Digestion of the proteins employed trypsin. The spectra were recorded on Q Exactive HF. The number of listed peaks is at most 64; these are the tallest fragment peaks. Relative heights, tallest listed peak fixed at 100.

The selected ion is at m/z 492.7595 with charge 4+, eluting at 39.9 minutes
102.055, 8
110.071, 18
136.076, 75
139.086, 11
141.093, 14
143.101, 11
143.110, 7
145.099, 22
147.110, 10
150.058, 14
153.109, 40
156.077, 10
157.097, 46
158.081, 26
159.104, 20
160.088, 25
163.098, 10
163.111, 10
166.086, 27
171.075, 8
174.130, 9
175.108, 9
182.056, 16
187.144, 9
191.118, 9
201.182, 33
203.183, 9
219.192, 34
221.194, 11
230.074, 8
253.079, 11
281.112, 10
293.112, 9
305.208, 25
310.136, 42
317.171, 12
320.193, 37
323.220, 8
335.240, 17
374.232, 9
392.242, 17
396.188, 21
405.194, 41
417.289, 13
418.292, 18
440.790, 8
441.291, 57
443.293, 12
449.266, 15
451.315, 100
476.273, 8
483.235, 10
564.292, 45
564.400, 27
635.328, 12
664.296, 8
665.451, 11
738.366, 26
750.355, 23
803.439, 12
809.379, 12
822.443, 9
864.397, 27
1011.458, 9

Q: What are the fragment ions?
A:
mz,ion
451.315,y1
564.400,y2
665.451,y3
392.242,b1
449.266,b2
564.292,b3
635.328,b4
750.355,b5
864.397,b6
1011.458,b7
102.055,imm E
136.076,imm Y

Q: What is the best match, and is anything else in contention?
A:
1) (itraq8)-SGDADNFYETLK(itraq8) [secure]

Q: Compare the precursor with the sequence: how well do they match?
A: Calc. m/z 492.7597, error -0.4 ppm.

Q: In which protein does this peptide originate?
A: Transgelin (C7M84_013682, A0A423U9T8), residues 44 to 55.

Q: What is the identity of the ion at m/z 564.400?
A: m/z 564.400: y2, the last 2 residues (LK), charge 1+.

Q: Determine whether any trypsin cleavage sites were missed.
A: None.